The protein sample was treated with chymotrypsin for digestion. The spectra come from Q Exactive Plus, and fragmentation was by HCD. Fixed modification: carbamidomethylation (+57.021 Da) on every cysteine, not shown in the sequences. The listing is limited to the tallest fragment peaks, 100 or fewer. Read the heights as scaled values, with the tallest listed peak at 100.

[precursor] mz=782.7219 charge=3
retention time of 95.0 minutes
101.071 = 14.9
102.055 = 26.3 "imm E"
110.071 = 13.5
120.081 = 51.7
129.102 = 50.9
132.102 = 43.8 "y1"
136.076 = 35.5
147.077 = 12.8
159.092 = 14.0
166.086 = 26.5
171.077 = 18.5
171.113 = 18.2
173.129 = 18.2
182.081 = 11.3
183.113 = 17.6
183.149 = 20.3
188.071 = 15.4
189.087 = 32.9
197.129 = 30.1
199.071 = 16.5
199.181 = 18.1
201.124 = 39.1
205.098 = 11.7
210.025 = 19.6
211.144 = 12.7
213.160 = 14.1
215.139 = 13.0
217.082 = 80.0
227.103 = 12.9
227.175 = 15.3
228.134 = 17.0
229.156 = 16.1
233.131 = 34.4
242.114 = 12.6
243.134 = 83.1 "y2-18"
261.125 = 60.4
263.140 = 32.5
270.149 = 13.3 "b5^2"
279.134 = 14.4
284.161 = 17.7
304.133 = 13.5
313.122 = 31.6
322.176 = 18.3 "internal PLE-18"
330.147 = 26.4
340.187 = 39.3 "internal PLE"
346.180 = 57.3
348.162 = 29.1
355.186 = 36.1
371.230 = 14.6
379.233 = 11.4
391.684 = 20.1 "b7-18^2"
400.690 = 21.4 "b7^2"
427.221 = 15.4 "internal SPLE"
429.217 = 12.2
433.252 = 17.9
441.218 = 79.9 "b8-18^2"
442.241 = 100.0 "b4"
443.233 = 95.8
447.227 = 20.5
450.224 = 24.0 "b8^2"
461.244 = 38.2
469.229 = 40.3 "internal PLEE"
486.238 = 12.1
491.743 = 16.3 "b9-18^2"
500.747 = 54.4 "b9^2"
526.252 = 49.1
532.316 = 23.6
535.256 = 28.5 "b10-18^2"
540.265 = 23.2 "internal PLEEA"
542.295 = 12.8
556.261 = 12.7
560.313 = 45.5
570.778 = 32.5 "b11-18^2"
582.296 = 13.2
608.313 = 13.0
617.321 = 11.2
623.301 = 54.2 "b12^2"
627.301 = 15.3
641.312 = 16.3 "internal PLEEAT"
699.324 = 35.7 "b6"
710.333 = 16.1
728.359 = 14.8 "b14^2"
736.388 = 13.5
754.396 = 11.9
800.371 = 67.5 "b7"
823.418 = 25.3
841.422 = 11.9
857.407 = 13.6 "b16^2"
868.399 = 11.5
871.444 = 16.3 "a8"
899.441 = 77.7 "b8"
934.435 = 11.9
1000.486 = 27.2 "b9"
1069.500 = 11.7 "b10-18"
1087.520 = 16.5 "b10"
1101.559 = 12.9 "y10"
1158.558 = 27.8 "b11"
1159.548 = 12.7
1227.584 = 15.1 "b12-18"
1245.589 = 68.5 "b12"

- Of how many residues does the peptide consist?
  22 amino acid residues.

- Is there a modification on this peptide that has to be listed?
  No, there is none to report.

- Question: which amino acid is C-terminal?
  Leucine or isoleucine, written L/I.

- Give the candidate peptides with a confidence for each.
  RGEVPCTVTSASPLEEATLSEL (99%)

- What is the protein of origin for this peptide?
  ATP synthase peripheral stalk subunit OSCP, mitochondrial (ATP5PO, P48047), residues 136 to 157.